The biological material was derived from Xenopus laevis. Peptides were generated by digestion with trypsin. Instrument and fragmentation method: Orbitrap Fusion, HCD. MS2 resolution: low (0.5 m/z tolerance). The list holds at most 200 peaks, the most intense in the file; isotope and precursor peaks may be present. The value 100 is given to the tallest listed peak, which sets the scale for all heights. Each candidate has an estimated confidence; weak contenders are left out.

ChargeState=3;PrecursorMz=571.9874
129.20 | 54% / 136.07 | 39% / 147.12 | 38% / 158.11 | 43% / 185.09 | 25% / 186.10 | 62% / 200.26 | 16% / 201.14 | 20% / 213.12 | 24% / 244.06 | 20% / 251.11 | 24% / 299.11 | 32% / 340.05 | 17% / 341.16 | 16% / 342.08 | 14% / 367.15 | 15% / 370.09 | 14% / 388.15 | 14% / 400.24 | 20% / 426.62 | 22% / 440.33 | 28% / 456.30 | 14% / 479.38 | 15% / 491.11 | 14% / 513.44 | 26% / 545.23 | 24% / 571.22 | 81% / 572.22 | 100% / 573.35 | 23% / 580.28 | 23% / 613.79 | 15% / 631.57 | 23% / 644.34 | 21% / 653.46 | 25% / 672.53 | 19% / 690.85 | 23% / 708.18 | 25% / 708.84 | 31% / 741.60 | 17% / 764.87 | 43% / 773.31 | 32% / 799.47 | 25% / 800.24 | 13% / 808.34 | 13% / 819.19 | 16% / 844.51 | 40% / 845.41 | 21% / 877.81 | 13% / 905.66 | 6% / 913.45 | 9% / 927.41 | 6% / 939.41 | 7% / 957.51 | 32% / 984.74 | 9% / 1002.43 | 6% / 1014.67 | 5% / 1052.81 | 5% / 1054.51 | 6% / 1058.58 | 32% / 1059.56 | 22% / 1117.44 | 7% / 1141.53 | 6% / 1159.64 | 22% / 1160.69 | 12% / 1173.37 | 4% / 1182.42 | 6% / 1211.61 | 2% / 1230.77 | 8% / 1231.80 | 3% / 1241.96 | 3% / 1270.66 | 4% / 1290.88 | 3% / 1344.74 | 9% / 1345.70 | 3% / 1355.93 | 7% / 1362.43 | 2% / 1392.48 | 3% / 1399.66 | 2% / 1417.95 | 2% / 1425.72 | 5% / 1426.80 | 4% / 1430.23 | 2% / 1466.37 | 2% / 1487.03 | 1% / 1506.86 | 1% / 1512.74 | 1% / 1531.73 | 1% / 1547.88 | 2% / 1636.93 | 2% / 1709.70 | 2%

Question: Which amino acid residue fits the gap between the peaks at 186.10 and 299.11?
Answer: The step is 113.01; leucine or isoleucine (L/I) has residue mass 113.08 and matches it.

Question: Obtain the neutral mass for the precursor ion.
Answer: The neutral mass is 1712.940 Da, from (m/z − 1.00728) × 3.

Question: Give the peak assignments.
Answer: 147.12 (y(1)), 545.23 (y(4)), 644.34 (y(5)), 773.31 (y(6)), 844.51 (y(7)), 957.51 (y(8)), 479.38 (y(8)++), 1058.58 (y(9)), 1159.64 (y(10)), 580.28 (y(10)++), 1230.77 (y(11)), 1344.74 (y(12)), 708.84 (y(13)++), 764.87 (y(14)++), 186.10 (b(2)), 299.11 (b(3)), 370.09 (b(4)), 129.20 (y(1)-H2O), 158.11 (a(2)), 456.30 (a(5)), 845.41 (y(7) 13C), 1059.56 (y(9) 13C), 1160.69 (y(10) 13C), 1231.80 (y(11) 13C), 1345.70 (y(12) 13C)

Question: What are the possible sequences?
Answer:
- NAIANATTLAEVERLK, probability 99%

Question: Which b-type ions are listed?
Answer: b2, b3 and b4.

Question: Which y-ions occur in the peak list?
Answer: y1, y4, y5, y6, y7, y8, y9, y10, y11, y12, y13 and y14.